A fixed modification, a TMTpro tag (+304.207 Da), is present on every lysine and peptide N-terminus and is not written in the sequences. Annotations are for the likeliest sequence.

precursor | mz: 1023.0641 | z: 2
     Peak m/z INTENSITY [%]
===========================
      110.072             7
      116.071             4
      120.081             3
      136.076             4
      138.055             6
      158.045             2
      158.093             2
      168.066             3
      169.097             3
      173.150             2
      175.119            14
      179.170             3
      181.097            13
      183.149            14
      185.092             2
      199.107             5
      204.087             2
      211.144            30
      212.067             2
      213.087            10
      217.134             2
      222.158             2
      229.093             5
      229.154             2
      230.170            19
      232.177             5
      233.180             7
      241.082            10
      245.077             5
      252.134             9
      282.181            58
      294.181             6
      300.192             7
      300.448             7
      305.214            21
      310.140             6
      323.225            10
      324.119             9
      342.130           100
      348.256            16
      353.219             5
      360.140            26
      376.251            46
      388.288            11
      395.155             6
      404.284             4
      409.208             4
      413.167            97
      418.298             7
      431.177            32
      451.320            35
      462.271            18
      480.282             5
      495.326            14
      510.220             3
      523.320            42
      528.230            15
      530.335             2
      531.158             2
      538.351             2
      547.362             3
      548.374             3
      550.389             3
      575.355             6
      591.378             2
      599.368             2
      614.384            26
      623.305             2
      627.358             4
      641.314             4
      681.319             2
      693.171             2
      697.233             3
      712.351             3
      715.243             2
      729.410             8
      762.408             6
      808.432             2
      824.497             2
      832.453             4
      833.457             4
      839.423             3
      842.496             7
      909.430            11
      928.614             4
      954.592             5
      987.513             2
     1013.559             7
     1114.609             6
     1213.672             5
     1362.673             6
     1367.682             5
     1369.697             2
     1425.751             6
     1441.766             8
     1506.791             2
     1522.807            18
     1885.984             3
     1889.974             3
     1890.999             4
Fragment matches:
120.08: immonium F
136.08: immonium Y
305.21: whole tag
310.14: int PPD
348.26: a1
376.25: b1
409.21: int PPDV
451.32: y1
495.33: a2
523.32: b2
614.38: y2
729.41: y3
832.45: b5
842.50: y4
1013.56: y6
1114.61: y7
1213.67: y8
1425.75: y10
1522.81: y11
Assignment: AFPPDVTGNLDYK
P(correct): 99%
Also possible: none close
Chemical formula: C82[13C]14H147N17[15N]4O27
Calculated monoisotopic mass: 2044.1126 Da
Mass error: +0.5 ppm
Matched intensity: 28%
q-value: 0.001
From protein: Myosin regulatory light chain 2, ventricular/cardiac muscle isoform (MYL2, P10916)
Taxon: Homo sapiens
Neutral mass: 2044.114 Da
Stretches of unproven order: P4-D5, G8-N9

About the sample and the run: Sample from Homo sapiens. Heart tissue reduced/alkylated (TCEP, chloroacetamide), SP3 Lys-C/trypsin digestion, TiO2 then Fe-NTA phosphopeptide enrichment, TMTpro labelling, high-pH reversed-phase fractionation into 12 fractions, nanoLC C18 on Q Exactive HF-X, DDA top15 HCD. Protease used: trypsin. Measured on Q Exactive HF-X. Fragments with a clear isotope pattern were recalculated as singly charged ions.